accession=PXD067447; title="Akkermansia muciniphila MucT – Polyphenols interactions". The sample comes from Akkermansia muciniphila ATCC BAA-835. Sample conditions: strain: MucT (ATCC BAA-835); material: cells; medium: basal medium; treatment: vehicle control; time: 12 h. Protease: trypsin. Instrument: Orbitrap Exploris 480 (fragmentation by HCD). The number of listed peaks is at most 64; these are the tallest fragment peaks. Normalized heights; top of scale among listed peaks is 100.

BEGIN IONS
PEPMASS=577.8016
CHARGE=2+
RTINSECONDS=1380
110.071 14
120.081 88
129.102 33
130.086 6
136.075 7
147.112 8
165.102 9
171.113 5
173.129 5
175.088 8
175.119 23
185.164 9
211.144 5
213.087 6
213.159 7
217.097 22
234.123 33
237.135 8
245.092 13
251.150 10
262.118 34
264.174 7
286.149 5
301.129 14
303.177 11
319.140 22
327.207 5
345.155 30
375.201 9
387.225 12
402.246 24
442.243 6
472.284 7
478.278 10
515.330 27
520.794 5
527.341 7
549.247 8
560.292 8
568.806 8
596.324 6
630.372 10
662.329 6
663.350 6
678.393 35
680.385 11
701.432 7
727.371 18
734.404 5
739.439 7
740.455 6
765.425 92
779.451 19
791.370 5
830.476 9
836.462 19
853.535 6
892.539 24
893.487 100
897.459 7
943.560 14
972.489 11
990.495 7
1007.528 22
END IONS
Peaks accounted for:
175.119: y1 +R
303.177: y2 +Q
402.246: y3 +V
515.330: y4 +I
678.393: y5 +Y
765.425: y6 +S
836.462: y7 +A
893.487: y8 +G
1007.528: y9 +N
262.118: b2 +FN
319.140: b3 +G
286.149: y2-17
990.495: y9-17
245.092: b2-17
301.129: b3-18
234.123: a2
185.164: int. IV-28
213.159: int. IV
120.081: imm. F
136.075: imm. Y
Sequence: FNGASYIVQR
Assignment confidence: very strong
Formula: C52H79N15O15
Precursor error: +0.6 ppm
Bonds covered: 9 of 9
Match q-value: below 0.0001
From protein: LL-diaminopimelate aminotransferase (Amuc_1185, B2URC5)
Protein positions: 411-420
Protein's organism: Akkermansia muciniphila
Neutral mass: 1153.589 Da
Stretches of unproven order: none